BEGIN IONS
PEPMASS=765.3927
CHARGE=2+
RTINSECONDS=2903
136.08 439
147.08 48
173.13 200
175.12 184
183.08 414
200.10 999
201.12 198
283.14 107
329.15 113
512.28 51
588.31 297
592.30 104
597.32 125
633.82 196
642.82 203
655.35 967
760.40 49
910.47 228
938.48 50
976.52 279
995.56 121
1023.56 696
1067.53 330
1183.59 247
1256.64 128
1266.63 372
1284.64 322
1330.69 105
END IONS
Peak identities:
147.08	y2
173.13	int(TV-CO)
183.08	b2-NH3
200.10	b2
201.12	int(TV)
329.15	b3
512.28	b10++
592.30	b11++
633.82	b12-H2O++
642.82	b12++
655.35	b6
910.47	b9
995.56	a10
1023.56	b10
1183.59	b11
1256.64	a12
1266.63	b12-H2O
1284.64	b12
1330.69	y13
Possible identities:
1. AQEGLRPGTLC(cam)TVAG [almost certain, 99%]
Chemical formula: C63H108N20O22S; Theoretical neutral mass: 1528.7668 Da; Share of listed intensity explained: 75%; From protein: Cathepsin G (CTSG, P08311); Protein's organism: Homo sapiens; Residues whose order the peaks leave open: A1-Q2, G4-R6, P7-T9, A14-G15

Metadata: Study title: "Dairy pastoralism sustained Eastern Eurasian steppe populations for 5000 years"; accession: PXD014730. Taxonomy: Homo sapiens. Proteolysis: trypsin. Run on Q Exactive.